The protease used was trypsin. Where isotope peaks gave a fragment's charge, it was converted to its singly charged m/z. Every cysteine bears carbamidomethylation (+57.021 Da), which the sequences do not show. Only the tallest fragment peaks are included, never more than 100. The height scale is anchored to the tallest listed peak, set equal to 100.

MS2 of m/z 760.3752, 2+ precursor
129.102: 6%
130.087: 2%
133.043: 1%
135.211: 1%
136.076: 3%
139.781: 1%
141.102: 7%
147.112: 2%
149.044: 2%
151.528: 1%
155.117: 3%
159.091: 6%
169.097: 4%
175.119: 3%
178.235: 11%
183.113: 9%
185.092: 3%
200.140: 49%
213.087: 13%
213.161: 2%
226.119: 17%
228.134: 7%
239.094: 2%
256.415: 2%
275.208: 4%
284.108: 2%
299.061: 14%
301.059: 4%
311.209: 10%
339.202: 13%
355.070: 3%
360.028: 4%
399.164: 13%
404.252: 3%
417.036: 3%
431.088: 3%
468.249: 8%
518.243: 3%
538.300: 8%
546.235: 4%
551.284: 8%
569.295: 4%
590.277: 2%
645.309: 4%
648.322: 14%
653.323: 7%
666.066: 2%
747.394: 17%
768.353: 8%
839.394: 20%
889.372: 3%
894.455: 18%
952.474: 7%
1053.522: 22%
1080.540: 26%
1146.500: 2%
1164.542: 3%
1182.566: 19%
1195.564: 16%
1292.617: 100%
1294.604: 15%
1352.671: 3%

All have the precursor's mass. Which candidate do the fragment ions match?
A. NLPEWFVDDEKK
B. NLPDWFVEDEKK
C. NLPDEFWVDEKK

The answer is B.

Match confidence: very high
Fragment annotation: y_1 at 147.112, y_2 at 275.208, y_3 at 404.252, y_5 at 648.322, y_6 at 747.394, y_7 at 894.455, y_8 at 1080.540, y_9 at 1195.564, y_10 at 1292.617, b_2 at 228.134, y_1-H2O at 129.102, y_1-NH3 at 130.087, a_2 at 200.140, internal-PD-CO at 185.092, internal-PD at 213.087, internal-PDW at 399.164, internal-PDWF at 546.235, internal-PDWFV at 645.309, imm W at 159.091